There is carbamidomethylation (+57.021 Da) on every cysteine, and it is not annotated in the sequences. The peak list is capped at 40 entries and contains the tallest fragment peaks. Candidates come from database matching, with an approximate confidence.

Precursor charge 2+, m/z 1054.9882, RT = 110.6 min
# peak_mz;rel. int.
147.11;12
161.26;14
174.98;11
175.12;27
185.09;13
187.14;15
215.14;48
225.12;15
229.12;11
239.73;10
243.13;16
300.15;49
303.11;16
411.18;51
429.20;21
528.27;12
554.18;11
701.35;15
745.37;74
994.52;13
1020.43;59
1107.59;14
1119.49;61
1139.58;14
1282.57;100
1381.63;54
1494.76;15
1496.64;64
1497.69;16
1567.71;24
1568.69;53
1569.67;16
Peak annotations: y1 +R (175.12); y7 (745.37); y9 +CD (1020.43); y10 +V (1119.49); y11 +Y (1282.57); y12 +V (1381.63); y13 +D (1496.64); b2 +EL (243.13); b4 +AD (429.20); b2-H2O (225.12); b4-H2O (411.18); a2 (215.14); int(DL) (229.12); int(LAD) (300.15)
Top candidate: ELADLADVYVCDAFGSAHR
Assignment confidence: confident
Chemical formula: C91H137N25O31S
Theoretical neutral mass: 2107.9633 Da
Matched intensity: 69%
Bonds covered: 9 of 18
Measured neutral mass: 2107.962 Da
Order not fixed by the main ion series: E1-L2, A3-D4, L5-A6, C11-D12, A13-H18

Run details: Experimental condition: organism: human gut metagenome; material: feces. Digest: trypsin. Instrument of acquisition: Q Exactive HF.